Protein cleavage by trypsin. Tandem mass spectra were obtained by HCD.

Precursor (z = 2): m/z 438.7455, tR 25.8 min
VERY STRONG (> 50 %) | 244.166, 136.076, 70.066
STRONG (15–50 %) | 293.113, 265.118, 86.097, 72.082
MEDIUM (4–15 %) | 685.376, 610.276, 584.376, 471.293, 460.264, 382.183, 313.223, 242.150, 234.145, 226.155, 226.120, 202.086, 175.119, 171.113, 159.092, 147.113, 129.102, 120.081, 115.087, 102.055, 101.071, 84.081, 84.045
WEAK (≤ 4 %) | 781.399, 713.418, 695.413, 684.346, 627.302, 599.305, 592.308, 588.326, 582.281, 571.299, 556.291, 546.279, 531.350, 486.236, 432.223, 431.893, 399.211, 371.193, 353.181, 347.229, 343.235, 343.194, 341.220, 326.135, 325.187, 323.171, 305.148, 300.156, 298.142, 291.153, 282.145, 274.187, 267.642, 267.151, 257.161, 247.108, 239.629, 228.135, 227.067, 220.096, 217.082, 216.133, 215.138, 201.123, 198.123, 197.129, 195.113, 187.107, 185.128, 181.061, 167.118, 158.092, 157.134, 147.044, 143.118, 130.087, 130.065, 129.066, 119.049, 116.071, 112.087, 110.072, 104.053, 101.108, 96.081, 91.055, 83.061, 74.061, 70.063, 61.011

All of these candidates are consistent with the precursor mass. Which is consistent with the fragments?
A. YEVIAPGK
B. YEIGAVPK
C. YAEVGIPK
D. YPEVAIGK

B fits best.

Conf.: 99%
Fragment assignments: Y immonium = 136.08, P immonium = 70.07, y2 = 244.17, a2 = 265.12, L/I immonium = 86.10, V immonium = 72.08, b2 = 293.11, y6 = 584.38, E-H2O immonium = 84.05, y1-H2O = 129.10, int(IGA) = 242.15, y5 = 471.29, y1 = 147.11, y2-H2O = 226.16, K-NH3 immonium = 84.08, E immonium = 102.06, int(GA-CO) = 101.07, int(IG) = 171.11, int(VP) = 197.13, y7 = 713.42, y1-NH3 = 130.09, y3 = 343.24, int(EIGA) = 371.19, K immonium = 101.11, int(IG-CO) = 143.12, int(IGAV) = 341.22, int(GAVP) = 325.19, int(GA) = 129.07, int(GAV) = 228.14, y7-H2O = 695.41, int(EIG-H2O) = 282.15, int(EIG) = 300.16
Probably mixed in: QNRPMPQWVR/3 at m/z 437.90, with y1 = 175.12, y2 = 274.19, b3 = 399.21, y3 = 460.26, y4 = 588.33, b5 = 627.30, y5 = 685.38